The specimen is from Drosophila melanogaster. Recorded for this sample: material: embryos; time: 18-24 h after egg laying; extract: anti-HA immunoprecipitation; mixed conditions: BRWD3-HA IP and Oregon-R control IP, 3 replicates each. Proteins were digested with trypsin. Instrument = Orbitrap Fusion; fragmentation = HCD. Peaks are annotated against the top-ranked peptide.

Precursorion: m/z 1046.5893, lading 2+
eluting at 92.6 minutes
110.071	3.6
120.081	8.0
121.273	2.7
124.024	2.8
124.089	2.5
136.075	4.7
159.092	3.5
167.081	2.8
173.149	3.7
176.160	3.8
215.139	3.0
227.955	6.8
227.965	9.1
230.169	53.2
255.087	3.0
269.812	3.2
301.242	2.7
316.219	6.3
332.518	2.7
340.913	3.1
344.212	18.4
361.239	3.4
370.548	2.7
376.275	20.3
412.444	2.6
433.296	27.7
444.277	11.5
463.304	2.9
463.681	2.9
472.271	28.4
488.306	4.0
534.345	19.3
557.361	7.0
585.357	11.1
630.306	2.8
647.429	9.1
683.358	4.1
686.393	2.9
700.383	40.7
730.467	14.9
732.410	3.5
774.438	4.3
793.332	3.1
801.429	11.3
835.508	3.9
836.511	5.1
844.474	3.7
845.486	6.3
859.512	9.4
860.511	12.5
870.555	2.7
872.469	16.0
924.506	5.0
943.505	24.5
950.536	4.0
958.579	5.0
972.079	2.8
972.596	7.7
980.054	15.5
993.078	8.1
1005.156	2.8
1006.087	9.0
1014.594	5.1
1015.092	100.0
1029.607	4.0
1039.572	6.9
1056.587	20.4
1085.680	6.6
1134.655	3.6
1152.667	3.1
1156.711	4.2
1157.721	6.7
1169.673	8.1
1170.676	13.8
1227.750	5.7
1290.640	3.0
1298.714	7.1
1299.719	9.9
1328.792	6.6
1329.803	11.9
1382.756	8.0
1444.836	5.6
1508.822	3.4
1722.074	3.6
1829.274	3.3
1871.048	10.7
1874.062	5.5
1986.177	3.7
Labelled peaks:
376.275,y1 +K(tmt)
433.296,y2 +G
534.345,y3 +T
647.429,y4 +L
344.212,b1 +(tmt)-N
472.271,b2 +Q
585.357,b3 +I
700.383,b4 +D
801.429,b5 +T
872.469,b6 +A
943.505,b7 +A
1056.587,b8 +L
1169.673,b9 +I
1298.714,b10 +E
730.467,y5-CH4SO
859.512,y6-CH4SO
972.596,y7-CH4SO
1085.680,y8-CH4SO
1156.711,y9-CH4SO
1227.750,y10-CH4SO
1328.792,y11-CH4SO
683.358,b4-NH3
316.219,a1
444.277,a2
557.361,a3
844.474,a6
1014.594,parent-CH4SO++
230.169,cleaved tag
1299.719,b10 isotope
First choice: (tmt)-NQIDTAALIEM(ox)LTGK(tmt)
Estimated confidence: 99%
Formula: C85[13C]8H160N20[15N]2O29S
Theoretical neutral mass: 2091.1651 Da
Mass error: -0.5 ppm
Share of listed intensity explained: 52%
Cleavages seen: 14 of 14
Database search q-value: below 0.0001
Measured neutral mass: 2091.164 Da